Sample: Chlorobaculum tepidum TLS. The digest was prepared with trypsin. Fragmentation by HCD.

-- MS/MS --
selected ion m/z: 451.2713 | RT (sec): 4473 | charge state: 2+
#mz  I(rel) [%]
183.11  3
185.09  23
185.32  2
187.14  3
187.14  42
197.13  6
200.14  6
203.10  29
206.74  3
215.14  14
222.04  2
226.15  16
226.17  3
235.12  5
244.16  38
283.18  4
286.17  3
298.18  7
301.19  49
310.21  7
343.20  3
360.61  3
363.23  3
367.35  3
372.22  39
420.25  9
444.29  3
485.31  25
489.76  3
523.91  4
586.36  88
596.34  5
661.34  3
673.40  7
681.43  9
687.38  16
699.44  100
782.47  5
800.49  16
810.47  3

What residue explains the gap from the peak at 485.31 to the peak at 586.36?
The step is 101.05; threonine (T) has residue mass 101.05 and matches it.

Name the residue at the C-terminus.
Lysine [K].

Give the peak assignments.
185.09 [b2-H2O], 187.14 [TL-CO internal], 197.13 [TL-H2O internal], 203.10 [b2], 215.14 [TL internal], 226.15 [y2-H2O], 244.16 [y2], 283.18 [y3-H2O], 286.17 [TLA internal], 298.18 [b3-H2O], 301.19 [y3], 343.20 [TLAG internal], 372.22 [y4], 485.31 [y5], 586.36 [y6], 681.43 [y7-H2O], 699.44 [y7], 782.47 [y8-H2O], 800.49 [y8]

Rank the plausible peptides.
TTLTLAGPK
Assignment confidence: confident

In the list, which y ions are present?
y2, y3, y4, y5, y6, y7 and y8.

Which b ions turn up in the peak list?
b2.

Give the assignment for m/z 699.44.
m/z 699.44 corresponds to y7, i.e. the last 7 residues (LTLAGPK), charge 1+.